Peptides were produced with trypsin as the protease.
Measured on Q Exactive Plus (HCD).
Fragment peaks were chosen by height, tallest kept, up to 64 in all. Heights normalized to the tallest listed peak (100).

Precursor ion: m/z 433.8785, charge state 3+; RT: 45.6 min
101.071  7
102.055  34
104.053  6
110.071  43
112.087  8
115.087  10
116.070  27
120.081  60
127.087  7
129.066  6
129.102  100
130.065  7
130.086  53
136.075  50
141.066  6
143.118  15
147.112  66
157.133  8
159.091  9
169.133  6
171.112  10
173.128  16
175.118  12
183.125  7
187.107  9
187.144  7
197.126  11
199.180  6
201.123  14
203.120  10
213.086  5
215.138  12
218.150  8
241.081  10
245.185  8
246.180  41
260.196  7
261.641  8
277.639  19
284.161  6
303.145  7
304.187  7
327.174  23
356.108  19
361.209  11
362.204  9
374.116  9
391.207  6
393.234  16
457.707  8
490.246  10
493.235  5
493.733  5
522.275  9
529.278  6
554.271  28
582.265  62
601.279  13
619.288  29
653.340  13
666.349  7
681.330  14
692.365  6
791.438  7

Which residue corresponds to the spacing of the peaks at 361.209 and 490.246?
It works out to 129.037, which fits glutamate (E) (residue mass 129.043).

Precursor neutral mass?
Using (m/z − 1.00728) × 3, the mass is 1298.614 Da.

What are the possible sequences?
YRDFVEEDVK
How sure: confident, 99%
Other candidates: -

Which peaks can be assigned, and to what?
Imm-E = 102.055, Imm-R-NH3 = 112.087, Imm-F = 120.081, y1-H2O = 129.102, y1-NH3 = 130.086, Imm-Y = 136.075, y1 = 147.112, y2 = 246.180, b2-NH3 = 303.145, internal EED-H2O = 356.108, y3 = 361.209, internal EED = 374.116, y4 = 490.246, a4 = 554.271, b4 = 582.265, y5-H2O = 601.279, y5 = 619.288, a5 = 653.340, b5 = 681.330

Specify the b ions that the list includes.
b4 and b5.